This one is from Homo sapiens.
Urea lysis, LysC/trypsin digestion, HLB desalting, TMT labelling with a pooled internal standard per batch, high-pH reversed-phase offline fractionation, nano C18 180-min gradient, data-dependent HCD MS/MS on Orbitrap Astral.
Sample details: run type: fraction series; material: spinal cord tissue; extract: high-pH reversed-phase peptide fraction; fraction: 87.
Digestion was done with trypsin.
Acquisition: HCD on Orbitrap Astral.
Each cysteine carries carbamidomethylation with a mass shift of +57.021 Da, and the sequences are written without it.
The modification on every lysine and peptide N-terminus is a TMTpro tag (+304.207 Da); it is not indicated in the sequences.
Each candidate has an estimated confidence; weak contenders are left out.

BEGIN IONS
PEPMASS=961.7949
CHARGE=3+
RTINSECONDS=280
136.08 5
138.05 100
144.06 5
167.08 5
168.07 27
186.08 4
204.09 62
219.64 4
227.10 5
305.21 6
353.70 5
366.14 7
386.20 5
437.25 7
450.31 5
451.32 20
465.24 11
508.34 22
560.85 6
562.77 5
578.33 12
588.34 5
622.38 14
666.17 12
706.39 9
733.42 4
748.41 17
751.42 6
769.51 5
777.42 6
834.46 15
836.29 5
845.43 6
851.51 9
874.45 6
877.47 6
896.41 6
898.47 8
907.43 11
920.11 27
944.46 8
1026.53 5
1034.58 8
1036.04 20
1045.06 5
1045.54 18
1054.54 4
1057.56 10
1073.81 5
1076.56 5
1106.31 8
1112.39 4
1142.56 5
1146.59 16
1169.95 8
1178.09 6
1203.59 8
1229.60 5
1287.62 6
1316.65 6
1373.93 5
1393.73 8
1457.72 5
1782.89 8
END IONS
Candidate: CIQAN(HexNAc2Hex2)YSLM(ox)ENGK picked at isotope +1
Est. probability: 90%
Other candidates: none
Modifications: an N-glycan of composition HexNAc2Hex2 on N5 and oxidation on M9
Formula: C107[13C]14H198N22[15N]4O49S2
Calculated monoisotopic mass: 2881.3594 Da
Cleavages seen: 10 of 12
Protein match: Apolipoprotein D (APOD, P05090)
Protein's organism: Homo sapiens
Order not fixed by the main ion series: N5-Y6, S7-L8
Identified fragments: y1 451.32 | y2 508.34 | y3 622.38 | y4 751.42 | y5 898.47 | b1 465.24 | b2 578.33 | b3 706.39 | b4 777.42 | b6 1054.54 | y4-H2O 733.42 | y5-CH4SO 834.46 | y7-CH4SO 1034.58 | b5-NH3 874.45 | a1 437.25 | a6 1026.53 | oxonium HexNAc fragment 138.05 | oxonium HexNAc fragment 144.06 | oxonium HexNAc-2H2O 168.07 | oxonium HexNAc-H2O 186.08 | oxonium HexNAc 204.09 | oxonium HexHexNAc 366.14 | Y3³⁺ 907.43 | Y0²⁺ 1076.56 | Y1²⁺ 1178.09 | imm. Y 136.08 | tag ion 305.21